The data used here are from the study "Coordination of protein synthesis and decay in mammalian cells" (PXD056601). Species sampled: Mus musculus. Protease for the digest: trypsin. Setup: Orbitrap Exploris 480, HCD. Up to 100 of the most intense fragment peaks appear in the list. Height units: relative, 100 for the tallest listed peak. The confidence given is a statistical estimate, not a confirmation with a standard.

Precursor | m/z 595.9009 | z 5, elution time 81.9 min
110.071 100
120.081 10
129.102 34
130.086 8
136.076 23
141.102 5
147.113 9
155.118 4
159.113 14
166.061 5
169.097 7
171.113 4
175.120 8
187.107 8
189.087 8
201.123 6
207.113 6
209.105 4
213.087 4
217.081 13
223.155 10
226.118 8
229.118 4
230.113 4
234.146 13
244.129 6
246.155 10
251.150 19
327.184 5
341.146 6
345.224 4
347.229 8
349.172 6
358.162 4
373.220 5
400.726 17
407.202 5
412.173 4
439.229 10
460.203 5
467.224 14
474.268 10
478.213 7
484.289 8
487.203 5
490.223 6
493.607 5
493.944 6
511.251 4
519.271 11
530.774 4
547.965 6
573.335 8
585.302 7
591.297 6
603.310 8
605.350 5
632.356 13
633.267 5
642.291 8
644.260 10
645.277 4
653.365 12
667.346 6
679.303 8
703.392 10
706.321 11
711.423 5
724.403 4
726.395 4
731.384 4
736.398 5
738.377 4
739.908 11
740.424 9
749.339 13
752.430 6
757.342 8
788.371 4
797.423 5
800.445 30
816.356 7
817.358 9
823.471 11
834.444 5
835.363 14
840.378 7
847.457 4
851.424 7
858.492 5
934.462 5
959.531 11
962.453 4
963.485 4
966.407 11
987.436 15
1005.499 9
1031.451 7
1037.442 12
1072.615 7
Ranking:
#1 SELHPDHHTTQVDPTAHLTFNLHLSK	firm, 99%
Formula: C131H199N39O41
Calculated mass: 2974.4686 Da
Precursor error: -0.2 ppm
Share of listed intensity explained: 37%
Bonds covered: 14 of 25
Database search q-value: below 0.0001
Protein: Elongator complex protein 5 (Elp5, Q99L85)
Residues whose order the peaks leave open: L3-H4, P5-D6, H8-Q11, P14-H17, T19-L22
Fragment assignments: immonium H at 110.071; immonium F at 120.081; y1-H2O at 129.102; y1-NH3 at 130.086; y1 at 147.113; a2 at 189.087; b2 at 217.081; y2 at 234.146; y3 at 347.229; PTAH internal at 407.202; a4 at 439.229; b4 at 467.224; y4 at 484.289; HPDH internal at 487.203; y13³⁺ at 493.607; y13³⁺ isotope at 493.944; b11²⁺ at 642.291; b6 at 679.303; y13²⁺ at 739.908; b13²⁺ at 749.339; a7 at 788.371; y14²⁺ at 797.423; b7 at 816.356; y8 at 959.531; y25³⁺ at 963.485; y9 at 1072.615
Further peaks fit a co-eluting peptide: AGDREDITEPAIC[Carbamidomethyl]ALR, 3+, precursor 596.30. Ions: y1 at 175.120; y4 at 519.271; y5 at 632.356; b6 at 644.260; y6 at 703.392; b7 at 757.342; y7 at 800.445; b9 at 987.436